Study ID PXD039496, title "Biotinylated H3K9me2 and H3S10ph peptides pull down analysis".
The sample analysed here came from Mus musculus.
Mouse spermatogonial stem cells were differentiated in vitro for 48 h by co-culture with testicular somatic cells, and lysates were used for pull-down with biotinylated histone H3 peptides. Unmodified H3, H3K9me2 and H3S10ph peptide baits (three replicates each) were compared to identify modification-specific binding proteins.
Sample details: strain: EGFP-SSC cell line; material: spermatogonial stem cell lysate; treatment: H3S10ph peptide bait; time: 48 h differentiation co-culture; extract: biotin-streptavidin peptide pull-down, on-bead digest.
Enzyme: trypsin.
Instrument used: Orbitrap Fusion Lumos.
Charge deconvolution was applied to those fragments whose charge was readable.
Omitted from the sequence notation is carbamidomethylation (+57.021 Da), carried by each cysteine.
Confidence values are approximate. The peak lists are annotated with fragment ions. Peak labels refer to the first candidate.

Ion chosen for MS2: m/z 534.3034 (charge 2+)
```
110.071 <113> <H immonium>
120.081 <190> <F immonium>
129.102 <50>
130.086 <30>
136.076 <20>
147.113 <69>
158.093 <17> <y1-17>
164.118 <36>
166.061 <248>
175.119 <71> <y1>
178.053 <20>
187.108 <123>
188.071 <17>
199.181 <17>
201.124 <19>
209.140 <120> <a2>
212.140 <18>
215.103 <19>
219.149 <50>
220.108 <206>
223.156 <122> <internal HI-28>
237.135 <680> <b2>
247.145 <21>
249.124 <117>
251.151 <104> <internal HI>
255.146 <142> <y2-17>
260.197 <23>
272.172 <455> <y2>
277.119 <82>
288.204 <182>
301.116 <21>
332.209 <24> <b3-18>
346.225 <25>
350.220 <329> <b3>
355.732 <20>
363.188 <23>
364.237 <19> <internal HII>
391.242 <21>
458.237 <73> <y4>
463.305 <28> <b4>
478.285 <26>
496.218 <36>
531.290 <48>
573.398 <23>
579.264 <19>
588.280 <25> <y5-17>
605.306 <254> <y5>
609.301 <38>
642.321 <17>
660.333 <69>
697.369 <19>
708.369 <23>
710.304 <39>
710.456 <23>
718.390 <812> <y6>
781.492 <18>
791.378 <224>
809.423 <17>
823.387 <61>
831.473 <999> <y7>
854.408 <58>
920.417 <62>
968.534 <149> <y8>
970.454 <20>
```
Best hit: VHIIFGEPR (confidence 99%)
Modified residues: none
Cleavages seen: 7 of 8
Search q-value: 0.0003
Protein: Melanoma-associated antigen B4 (Mageb4, A2A9R3)
Observed mass: 1066.592 Da